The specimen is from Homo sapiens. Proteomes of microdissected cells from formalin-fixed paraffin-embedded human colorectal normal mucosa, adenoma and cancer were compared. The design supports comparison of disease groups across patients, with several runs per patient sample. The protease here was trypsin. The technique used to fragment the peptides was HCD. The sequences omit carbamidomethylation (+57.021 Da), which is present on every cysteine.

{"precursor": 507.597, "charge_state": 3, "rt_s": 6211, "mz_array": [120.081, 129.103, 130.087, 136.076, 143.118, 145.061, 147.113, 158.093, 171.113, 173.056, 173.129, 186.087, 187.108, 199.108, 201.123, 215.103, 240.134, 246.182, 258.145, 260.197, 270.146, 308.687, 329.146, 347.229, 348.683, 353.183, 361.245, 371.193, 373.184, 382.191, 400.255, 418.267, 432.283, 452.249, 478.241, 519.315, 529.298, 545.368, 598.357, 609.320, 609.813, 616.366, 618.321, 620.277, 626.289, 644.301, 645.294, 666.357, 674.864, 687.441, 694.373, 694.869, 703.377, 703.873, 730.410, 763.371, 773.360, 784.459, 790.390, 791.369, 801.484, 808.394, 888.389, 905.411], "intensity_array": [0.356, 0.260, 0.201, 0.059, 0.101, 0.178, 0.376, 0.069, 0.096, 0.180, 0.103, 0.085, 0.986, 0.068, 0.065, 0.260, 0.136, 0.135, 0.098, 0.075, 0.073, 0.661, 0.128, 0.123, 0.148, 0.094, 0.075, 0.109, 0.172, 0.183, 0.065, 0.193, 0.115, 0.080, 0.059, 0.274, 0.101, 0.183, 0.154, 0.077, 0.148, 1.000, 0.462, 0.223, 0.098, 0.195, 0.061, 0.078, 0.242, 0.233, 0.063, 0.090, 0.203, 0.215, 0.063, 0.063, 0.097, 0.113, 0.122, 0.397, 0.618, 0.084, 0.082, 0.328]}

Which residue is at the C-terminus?
The residue is lysine (K).

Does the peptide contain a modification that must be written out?
Yes, the peptide carries deamidation on N1.

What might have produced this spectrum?
N(deam)GLSRDFNPTATVK
Confidence: 99%
Not ruled out: none

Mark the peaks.
120.081,imm(F)
129.103,y1-H2O
130.087,y1-NH3
143.118,int(GL-CO)
145.061,a2
147.113,y1
171.113,int(GL)
173.056,b2
199.108,int(PT)
201.123,y4-NH3^2
246.182,y2
258.145,a3
270.146,int(PTA)
308.687,y6^2
347.229,y3
371.193,int(PTAT)
400.255,y4-H2O
418.267,y4
519.315,y5
598.357,y6-H2O
609.320,y11-H2O^2
609.813,y11-NH3^2
616.366,y6
618.321,y11^2
626.289,b6-H2O
644.301,b6
666.357,y12-NH3^2
674.864,y12^2
694.373,y13-H2O^2
694.869,y13-NH3^2
703.377,y13^2
703.873,y13^2 iso1
730.410,y7
763.371,a7
773.360,b7-H2O
791.369,b7
888.389,b8-NH3
905.411,b8

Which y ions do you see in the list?
y1, y2, y3, y4, y5, y6, y7, y11, y12 and y13.

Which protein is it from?
Hexokinase-1 (HK1, P19367), residues 49 to 62.

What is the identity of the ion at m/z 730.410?
It is y7 at m/z 730.410: the last 7 residues (NPTATVK), charge 1+.

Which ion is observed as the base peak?
The peak at m/z 616.366 belongs to y6, i.e. the last 6 residues (PTATVK), charge 1+.